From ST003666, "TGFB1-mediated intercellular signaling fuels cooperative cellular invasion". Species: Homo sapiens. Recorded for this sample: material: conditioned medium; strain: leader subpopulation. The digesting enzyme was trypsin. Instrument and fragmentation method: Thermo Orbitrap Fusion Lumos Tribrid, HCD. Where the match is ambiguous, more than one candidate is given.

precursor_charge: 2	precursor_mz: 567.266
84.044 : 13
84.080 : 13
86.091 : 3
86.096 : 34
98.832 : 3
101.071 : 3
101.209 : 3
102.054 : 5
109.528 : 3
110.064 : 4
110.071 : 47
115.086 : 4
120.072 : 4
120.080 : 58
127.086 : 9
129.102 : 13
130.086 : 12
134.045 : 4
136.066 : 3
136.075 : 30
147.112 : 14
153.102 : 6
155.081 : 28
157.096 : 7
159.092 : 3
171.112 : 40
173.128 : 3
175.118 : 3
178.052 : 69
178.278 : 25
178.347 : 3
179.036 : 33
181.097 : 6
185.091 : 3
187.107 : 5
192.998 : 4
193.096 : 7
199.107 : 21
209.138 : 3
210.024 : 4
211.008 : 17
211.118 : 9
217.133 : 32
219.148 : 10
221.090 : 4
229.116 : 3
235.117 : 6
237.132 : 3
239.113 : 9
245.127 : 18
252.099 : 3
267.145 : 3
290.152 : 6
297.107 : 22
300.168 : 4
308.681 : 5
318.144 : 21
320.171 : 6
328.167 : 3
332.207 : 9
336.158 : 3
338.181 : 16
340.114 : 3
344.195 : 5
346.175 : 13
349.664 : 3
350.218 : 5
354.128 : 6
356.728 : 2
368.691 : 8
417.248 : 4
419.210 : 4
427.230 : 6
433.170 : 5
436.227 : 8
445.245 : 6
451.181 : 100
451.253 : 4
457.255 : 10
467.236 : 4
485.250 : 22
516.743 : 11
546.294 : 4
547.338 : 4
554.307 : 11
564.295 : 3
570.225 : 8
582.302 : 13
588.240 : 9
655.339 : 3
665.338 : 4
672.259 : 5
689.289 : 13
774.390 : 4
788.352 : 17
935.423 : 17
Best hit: TPFVTHPGYD
Reliability: 99%
Formula: C53H72N12O16
Monoisotopic mass: 1132.5189 Da
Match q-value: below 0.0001
Protein match: Fibronectin (FN1, P02751)
Residues: 2111-2120
Taxon: Homo sapiens
Observed mass: 1132.517 Da
Fragment ions: 110.07 immonium H, 120.08 immonium F, 127.09 internal-PG-CO, 134.05 y1+, 136.08 immonium Y, 155.08 internal-PG, 171.11 a2+, 181.10 b2-H2O+, 193.10 internal-GY-CO, 199.11 b2+, 211.12 internal-TH-CO, 217.13 internal-PF-CO, 221.09 internal-GY, 235.12 internal-HP, 239.11 internal-TH, 245.13 internal-PF, 297.11 y2+, 318.14 internal-PGY, 320.17 internal-VTH-H2O, 328.17 b3-H2O+, 338.18 internal-VTH, 344.20 internal-PFV, 346.18 b3+, 354.13 y3+, 417.25 a4+, 419.21 b8++, 427.23 b4-H2O+, 433.17 y4-H2O+, 445.25 b4+, 451.18 y4+, 485.25 internal-FVTH, 516.74 y9++, 546.29 b5+, 570.23 y5-H2O+, 582.30 internal-PFVTH, 588.24 y5+, 665.34 b6-H2O+, 689.29 y6+, 788.35 y7+, 935.42 y8+